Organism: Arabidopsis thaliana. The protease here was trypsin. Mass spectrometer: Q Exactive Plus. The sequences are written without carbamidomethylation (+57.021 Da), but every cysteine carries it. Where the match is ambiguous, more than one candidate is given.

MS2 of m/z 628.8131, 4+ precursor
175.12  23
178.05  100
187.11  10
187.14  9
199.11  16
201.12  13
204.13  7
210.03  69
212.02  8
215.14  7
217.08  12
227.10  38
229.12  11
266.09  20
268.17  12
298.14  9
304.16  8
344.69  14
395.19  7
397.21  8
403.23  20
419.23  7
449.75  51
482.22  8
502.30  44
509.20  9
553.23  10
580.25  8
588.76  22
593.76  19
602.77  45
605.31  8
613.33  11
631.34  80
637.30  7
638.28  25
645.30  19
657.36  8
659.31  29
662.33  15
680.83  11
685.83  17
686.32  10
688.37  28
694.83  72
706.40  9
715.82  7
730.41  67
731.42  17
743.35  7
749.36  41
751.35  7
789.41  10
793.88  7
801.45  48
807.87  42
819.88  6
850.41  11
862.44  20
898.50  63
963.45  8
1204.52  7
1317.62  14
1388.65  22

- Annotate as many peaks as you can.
    175.12 y1
  304.16 y2
  403.23 y3
  502.30 y4
  631.34 y5
  730.41 y6
  801.45 y7
  898.50 y8
  449.75 y8^2+
  509.20 b4
  637.30 b5
  553.23 b9^2+
  1204.52 b10
  602.77 b10^2+
  1317.62 b11
  659.31 b11^2+
  1388.65 b12
  694.83 b12^2+
  743.35 b13^2+
  807.87 b14^2+
  613.33 y5-H2O
  593.76 b10-H2O^2+
  187.11 int. SV
  199.11 int. PE-CO
  201.12 int. VE-CO
  217.08 int. ES
  227.10 int. PE
  229.12 int. VE
  268.17 int. PAV
  298.14 int. APE
  395.19 int. APEP
  397.21 int. EPAV

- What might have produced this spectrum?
  (ac)-AEEHKHDESVIAPEPAVEVVER
How sure: high

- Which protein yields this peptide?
  Reticulon-like protein B1 (RTNLB1, Q9SUR3), residues 2 to 23.

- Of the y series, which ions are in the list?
  y1, y2, y3, y4, y5, y6, y7 and y8.

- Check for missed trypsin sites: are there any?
  Uncut after K5; total 1.